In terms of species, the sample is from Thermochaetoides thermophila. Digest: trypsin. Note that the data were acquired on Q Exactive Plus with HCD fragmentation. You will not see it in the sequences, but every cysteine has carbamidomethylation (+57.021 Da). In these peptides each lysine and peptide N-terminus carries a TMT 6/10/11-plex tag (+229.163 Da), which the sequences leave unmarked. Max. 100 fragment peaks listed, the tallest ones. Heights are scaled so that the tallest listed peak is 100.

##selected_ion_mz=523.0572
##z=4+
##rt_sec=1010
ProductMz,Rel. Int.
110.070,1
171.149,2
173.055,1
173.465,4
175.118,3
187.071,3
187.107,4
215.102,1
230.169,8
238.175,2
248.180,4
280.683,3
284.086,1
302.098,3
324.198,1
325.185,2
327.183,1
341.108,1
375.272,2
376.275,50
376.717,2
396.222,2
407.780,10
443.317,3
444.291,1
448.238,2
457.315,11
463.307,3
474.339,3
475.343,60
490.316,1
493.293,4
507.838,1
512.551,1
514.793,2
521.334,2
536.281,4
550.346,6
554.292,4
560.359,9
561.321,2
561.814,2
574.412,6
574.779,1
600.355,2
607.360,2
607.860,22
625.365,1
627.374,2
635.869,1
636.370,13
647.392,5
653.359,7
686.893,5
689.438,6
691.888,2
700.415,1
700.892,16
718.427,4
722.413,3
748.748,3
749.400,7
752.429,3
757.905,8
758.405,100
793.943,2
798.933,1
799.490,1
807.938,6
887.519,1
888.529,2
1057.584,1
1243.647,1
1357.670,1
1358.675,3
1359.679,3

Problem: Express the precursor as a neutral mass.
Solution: Applying (m/z − 1.00728) × 4 yields 2088.200 Da.

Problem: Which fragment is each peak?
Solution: y1 376.275, y2 475.343, y2++ 238.175, y3 574.412, y4 689.438, b4++ 407.780, b5++ 457.315, b7++ 550.346, b8++ 607.860, b9++ 636.370, b10++ 700.892, b11++ 758.405, b12++ 807.938, b10-H2O++ 691.888, b11-H2O++ 749.400, b12-H2O++ 798.933, internal GD 173.055, internal EG 187.071, internal DV-CO 187.107, internal DV 215.102, internal EGD-H2O 284.086, internal EGD 302.098, intact tag 230.169

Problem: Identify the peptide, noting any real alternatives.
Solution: GGLKVEGDGEDVVK, secure, 99%